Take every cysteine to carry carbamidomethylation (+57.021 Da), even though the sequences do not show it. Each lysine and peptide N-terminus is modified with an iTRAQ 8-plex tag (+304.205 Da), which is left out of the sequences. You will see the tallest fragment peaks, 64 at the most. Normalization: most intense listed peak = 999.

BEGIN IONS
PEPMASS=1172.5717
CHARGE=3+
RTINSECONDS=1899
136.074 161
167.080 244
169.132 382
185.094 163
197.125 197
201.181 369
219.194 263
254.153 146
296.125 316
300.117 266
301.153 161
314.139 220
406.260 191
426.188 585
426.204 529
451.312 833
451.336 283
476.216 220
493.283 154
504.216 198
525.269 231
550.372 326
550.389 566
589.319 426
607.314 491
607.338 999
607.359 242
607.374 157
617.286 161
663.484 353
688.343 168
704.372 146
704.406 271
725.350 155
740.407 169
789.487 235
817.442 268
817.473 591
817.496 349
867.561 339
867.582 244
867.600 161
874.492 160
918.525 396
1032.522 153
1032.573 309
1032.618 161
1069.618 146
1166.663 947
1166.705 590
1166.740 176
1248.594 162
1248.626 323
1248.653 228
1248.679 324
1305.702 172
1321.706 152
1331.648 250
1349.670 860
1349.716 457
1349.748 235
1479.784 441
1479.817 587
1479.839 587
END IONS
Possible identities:
* TSNPITNTDTPVGGDVYPSEPSDGFIVK (0.99)
Mods: only the fixed ones
Chemical formula: C141[13C]14H243N37[15N]2O53
Calculated monoisotopic mass: 3514.7929 Da
Precursor error: -28.3 ppm
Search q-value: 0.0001
Stretches of unproven order: P4-I5, T8-D9, P11-Y17, P18-E20, S22-D23, G24-I26
Marked peaks: y1 at 451.312, y2 at 550.389, y5 at 867.561, y7 at 1069.618, y8 at 1166.663, y11 at 1479.784, y11++ at 740.407, b1 at 406.260, b2 at 493.283, b3 at 607.338, b5 at 817.473, b6 at 918.525, b7 at 1032.573, b9 at 1248.626, b10 at 1349.670, b3-H2O at 589.319, b10-H2O at 1331.648, PSD internal at 300.117, PVGGDV internal at 525.269, Imm-Y at 136.074

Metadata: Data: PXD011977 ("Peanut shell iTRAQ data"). organism=Arachis hypogaea. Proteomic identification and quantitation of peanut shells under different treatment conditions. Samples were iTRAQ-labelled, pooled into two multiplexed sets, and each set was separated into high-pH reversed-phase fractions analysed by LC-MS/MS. Conditions of this sample: run type: fraction series; material: shell; extract: high-pH reversed-phase peptide fraction; itraq channels: mixed treatment conditions. The proteins had been digested by trypsin. MS/MS acquired on TripleTOF 5600.